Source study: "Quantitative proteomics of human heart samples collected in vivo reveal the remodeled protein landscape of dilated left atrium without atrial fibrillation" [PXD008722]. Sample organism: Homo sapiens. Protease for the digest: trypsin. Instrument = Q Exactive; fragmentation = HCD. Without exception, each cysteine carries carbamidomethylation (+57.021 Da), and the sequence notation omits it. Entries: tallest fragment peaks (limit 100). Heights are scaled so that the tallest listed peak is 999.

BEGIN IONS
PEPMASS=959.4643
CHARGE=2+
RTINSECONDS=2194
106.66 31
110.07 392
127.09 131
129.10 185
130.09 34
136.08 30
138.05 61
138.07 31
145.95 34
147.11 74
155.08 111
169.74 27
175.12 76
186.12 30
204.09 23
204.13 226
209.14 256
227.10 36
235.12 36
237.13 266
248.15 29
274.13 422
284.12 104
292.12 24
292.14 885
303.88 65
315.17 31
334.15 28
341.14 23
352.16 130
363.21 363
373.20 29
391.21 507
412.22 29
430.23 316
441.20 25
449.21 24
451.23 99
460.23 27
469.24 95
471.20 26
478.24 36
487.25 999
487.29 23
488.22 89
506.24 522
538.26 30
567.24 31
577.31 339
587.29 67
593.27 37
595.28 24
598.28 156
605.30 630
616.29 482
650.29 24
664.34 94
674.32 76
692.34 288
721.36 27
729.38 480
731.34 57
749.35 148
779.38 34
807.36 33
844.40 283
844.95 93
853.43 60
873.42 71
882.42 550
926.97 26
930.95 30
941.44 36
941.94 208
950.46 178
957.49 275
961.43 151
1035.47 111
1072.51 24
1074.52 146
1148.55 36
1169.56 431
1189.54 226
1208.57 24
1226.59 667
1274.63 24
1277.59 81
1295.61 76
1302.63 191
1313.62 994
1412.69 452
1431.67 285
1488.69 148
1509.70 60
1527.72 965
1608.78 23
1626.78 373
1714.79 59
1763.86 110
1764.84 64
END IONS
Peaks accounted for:
y1	147.11
y2	204.13
y4	430.23
y5	487.25
y6	616.29
y7	729.38
y8	844.40
y9	957.49
y10	1072.51
y11	1169.56
y12	1226.59
y13	1313.62
y14	1412.69
y15	1527.72
y16	1626.78
y17++	882.42
y18++	930.95
b2	155.08
b3	292.14
b4	391.21
b5	506.24
b6	605.30
b7	692.34
b8	749.35
b10	961.43
b11	1074.52
b12	1189.54
b12++	595.28
b13	1302.63
b14	1431.67
b15	1488.69
b17	1714.79
y1-H2O	129.10
y1-NH3	130.09
y2-H2O	186.12
y3-H2O	315.17
y4-H2O	412.22
y5-H2O	469.24
y6-H2O	598.28
y12-H2O	1208.57
y13-H2O	1295.61
y15-H2O	1509.70
y16-H2O	1608.78
y17-H2O++	873.42
b3-H2O	274.13
b4-H2O	373.20
b5-H2O	488.22
b6-H2O	587.29
b7-H2O	674.32
b8-H2O	731.34
a2	127.09
a4	363.21
a5	478.24
a6	577.31
a7	664.34
a8	721.36
a13	1274.63
precursor-H2O++	950.46
HV-CO internal	209.14
PE internal	227.10
PH internal	235.12
HV internal	237.13
EGP internal	284.12
GPEG internal	341.14
HVD internal	352.16
PDID internal	441.20
PHVD internal	449.21
HVDV internal	451.23
imm(H)	110.07
Matches:
1) GPHVDVSGPDIDIEGPEGK (confidence 0.99)
Modifications: none
Theoretical neutral mass: 1916.9116 Da
Intensity explained: 91%
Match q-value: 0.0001
Stretches of unproven order: P16-E17